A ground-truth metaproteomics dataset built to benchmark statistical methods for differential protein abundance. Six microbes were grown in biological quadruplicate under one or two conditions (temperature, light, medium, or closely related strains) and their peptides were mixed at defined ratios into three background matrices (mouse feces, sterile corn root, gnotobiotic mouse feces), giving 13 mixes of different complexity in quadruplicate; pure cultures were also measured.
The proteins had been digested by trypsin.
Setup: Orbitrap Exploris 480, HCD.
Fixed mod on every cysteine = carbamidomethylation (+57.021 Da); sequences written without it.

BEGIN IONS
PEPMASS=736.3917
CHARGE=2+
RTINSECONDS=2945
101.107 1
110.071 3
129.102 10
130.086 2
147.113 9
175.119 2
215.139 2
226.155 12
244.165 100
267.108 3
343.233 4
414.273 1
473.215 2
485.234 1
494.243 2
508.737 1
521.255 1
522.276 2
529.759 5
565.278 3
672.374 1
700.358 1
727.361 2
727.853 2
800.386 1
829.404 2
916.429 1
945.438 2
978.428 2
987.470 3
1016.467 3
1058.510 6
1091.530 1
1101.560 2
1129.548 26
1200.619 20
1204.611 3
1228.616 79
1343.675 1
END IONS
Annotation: 244.165 y2; 1228.616 b12; 1129.548 b11; 1200.619 a12; 226.155 y2-H2O; 129.102 y1-H2O; 147.113 y1; 1058.510 b10; 529.759 b10++; 343.233 y3; 565.278 b11++; 987.470 b9; 494.243 b9++; 522.276 y10++; 215.139 b2; 829.404 b7; 130.086 y1-NH3; 101.107 imm K; 700.358 b6; 485.234 b9-H2O++; 916.429 b8; 414.273 y4
Leading candidate: ITVDRDESAAAVPK
Assignment confidence: 99%
Also possible: nothing close
Modified residues: none | Molecular formula: C62H106N18O23 | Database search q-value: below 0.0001 | Neutral mass: 1470.769 Da | Residues the ladder does not order: I1-T2, V3-D4, R5-D6